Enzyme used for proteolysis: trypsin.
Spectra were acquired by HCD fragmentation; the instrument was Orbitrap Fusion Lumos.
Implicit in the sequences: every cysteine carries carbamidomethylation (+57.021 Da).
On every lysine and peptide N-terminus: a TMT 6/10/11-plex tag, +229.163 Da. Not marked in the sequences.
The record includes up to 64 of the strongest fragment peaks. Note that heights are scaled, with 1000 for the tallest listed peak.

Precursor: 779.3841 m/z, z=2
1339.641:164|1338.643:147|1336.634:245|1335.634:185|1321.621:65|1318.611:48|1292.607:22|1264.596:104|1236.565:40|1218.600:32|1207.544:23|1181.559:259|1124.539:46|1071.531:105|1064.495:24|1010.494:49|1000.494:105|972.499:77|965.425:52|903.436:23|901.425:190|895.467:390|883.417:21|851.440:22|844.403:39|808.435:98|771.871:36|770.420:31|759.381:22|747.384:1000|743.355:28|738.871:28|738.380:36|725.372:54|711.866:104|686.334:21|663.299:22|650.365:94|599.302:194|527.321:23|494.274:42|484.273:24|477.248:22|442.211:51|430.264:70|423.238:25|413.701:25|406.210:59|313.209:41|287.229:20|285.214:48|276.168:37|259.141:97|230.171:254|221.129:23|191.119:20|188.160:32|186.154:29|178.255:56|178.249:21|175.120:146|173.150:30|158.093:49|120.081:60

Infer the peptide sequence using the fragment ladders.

With m/z 779.3841 and charge 2+, the precursor has a neutral mass of 1556.754 Da.

y series read C-terminus first; origin at water plus a proton (19.018):
y1 175.120: +156.102 = R
y2 276.168: +101.048 = T
y3 423.238: +147.070 = F
y4 494.274: +71.036 = A
y(n) 650.365: +156.091 = a gap that may be R, or G + V (this step gives no order)
y(n) 808.435: +158.070 = a gap that may be A + S, or G + T (this step gives no order)
y(n) 895.467: +87.032 = S
y(n) 1010.494: +115.027 = D
y(n) 1124.539: +114.045 = N
y(n) 1181.559: +57.020 = G
How far from the last y ion to MH+? 376.20 = M(+15.99) with the terminal +229.16

The b ladder begins at 1.007 (a proton) and is read from the N-terminus:
b(n) 663.299: +662.292 = a gap, left open
b(n) 965.425: +302.126 = a gap, left open
b(n) 1064.495: +99.070 = V

Joining the ladders at b 965.425 and y 650.365: 57.02 = G

Reading, N- to C-terminus: M(ox)GNDS[158.070]GVAFTR (unresolved stretches are given as masses).

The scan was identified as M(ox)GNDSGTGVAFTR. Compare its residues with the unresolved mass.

158.070 = GT (calculated 158.069)
Total: 1556.746 Da calculated, 1556.754 Da from the precursor.

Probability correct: 99%
Explained peaks:
  120.08 imm F
  158.09 y1-NH3
  175.12 y1
  230.17 cleaved tag
  259.14 y2-NH3
  276.17 y2
  406.21 y3-NH3
  423.24 y3
  477.25 y4-NH3
  484.27 b3-CH4SO
  494.27 y4
  599.30 b4-CH4SO
  650.37 y6
  663.30 b4
  686.33 b5-CH4SO
  743.36 b6-CH4SO
  747.38 precursor-CH4SO(2+)
  808.44 y8
  844.40 b7-CH4SO
  895.47 y9
  901.43 b8-CH4SO
  965.43 b8
  1000.49 b9-CH4SO
  1010.49 y10
  1064.50 b9
  1071.53 b10-CH4SO
  1124.54 y11
  1181.56 y12
  1218.60 b11-CH4SO
  1264.60 b11-H2O